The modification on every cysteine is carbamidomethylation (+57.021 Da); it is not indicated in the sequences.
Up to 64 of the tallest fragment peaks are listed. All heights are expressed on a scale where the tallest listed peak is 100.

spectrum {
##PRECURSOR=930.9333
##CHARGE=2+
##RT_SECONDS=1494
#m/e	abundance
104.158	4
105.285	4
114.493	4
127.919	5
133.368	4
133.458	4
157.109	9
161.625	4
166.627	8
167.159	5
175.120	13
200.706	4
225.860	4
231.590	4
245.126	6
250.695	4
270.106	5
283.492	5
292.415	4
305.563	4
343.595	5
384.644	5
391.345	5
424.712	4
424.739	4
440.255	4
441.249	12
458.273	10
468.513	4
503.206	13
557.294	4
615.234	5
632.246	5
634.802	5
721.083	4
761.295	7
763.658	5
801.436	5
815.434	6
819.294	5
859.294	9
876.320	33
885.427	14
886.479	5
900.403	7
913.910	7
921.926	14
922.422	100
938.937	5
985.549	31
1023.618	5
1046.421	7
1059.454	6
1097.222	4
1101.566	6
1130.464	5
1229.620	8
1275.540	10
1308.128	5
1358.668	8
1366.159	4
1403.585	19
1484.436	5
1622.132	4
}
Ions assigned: y1+ +R at 175.120 | y4+ +PVS at 458.273 | y7+ +TQQ at 815.434 | y8+ +A at 886.479 | y9+ +V at 985.549 | y11+ +ED at 1229.620 | y12+ +E at 1358.668 | b4+ at 503.206 | b5+ +E at 632.246 | b6+ +E at 761.295 | b7+ +D at 876.320 | b9+ +VA at 1046.421 | b11+ +TQ at 1275.540 | b12+ +Q at 1403.585 | y1-H2O+ at 157.109 | y2-NH3+ at 245.126 | y4-H2O+ at 440.255 | y4-NH3+ at 441.249 | b5-NH3+ at 615.234 | b7-NH3+ at 859.294 | b10-NH3+ at 1130.464 | precursor-H2O++ at 921.926 | precursor-NH3++ at 922.422
ID: RGCEEEDVATQQPVSR [99%]
Chemical formula: C73H121N25O30S
Matched intensity: 62%
Backbone bonds with an ion: 9 of 15
Protein match: PGC-1 and ERR-induced regulator in muscle protein 1 (PERM1, Q5SV97)
Protein positions: 72-87
Species: Homo sapiens
Residues the ladder does not order: R1-E4, T10-Q11, P13-S15

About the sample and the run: Sample origin: Homo sapiens. Conditions of this sample: clinical group: histologically normal; time: adult; material: heart; extract: basic reversed-phase peptide fractionation; method: basic reversed-phase fractionation, LTQ Orbitrap Velos; fraction: 20. Proteolytic enzyme: trypsin. For these spectra the fragmentation method was HCD.